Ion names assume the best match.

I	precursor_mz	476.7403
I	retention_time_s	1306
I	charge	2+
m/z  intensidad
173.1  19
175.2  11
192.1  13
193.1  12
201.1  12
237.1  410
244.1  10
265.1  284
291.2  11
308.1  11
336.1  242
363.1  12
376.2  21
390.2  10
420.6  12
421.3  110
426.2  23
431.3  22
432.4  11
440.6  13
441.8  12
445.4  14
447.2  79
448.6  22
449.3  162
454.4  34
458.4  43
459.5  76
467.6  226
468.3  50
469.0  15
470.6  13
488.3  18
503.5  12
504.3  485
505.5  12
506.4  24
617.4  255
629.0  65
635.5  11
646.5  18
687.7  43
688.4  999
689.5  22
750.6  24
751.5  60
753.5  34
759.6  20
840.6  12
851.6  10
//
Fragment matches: 237.1 is a2, 265.1 is b2, 336.1 is b3, 421.3 is a4, 426.2 is y8^2, 431.3 is b4-H2O, 447.2 is y4, 449.3 is b4, 467.6 is prec-H2O^2, 504.3 is y5, 506.4 is b5, 617.4 is y6, 688.4 is y7, 689.5 is y7+i
Best hit: TYAIGGNEK
Reliability: 99%
Calculated monoisotopic mass: 951.4662 Da | Cleavages seen: 5 of 8 | Species: Bacillus subtilis | Residues the ladder does not order: G6-K9

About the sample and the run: The sample analysed here came from Bacillus subtilis subsp. subtilis str. 168. Recorded for this sample: strain: 168 trp+; material: cells; extract: trypsin digest; method: LTQ Orbitrap Elite, CID. The digest was prepared with trypsin. The experiment used CID for fragmentation. Fragment masses are of low resolution, good to about 0.5 m/z.